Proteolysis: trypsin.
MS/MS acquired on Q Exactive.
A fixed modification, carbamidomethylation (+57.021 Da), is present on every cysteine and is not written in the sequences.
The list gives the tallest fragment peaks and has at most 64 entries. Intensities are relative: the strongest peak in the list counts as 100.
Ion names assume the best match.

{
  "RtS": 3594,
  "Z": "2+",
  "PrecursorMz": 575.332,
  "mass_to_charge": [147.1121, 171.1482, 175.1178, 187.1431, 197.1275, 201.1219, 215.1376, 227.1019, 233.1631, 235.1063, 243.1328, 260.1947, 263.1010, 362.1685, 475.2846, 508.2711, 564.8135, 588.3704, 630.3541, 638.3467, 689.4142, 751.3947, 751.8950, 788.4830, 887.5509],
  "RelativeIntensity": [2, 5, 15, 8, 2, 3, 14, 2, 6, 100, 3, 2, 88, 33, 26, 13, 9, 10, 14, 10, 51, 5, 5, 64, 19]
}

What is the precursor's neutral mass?
Using (m/z − 1.00728) × 2, the mass is 1148.649 Da.

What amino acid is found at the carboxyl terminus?
The residue is lysine (K).

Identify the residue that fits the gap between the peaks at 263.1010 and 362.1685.
For a gap of 99.0675, the match is valine (V), with residue mass 99.0684.

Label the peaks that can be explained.
147.11 is y1 +K, 260.19 is y2 +L, 475.28 is y4 +SQ, 588.37 is y5 +I, 689.41 is y6 +T, 788.48 is y7 +V, 887.55 is y8 +V, 263.10 is b2 +DF, 362.17 is b3 +V, 235.11 is a2, 187.14 is int(TI-CO), 197.13 is int(TI-H2O), 201.12 is int(VT), 215.14 is int(TI)

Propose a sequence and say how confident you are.
DFVVTISQLK - 0.99

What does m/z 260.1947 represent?
The identity of the m/z 260.1947 peak is y2: the last 2 residues (LK), charge 1+.

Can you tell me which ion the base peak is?
Ion: a2. m/z: 235.1063. Corresponds to the first 2 residues (DF), charge 1+, minus CO.

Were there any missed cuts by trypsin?
There are none.

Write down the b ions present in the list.
b2 and b3.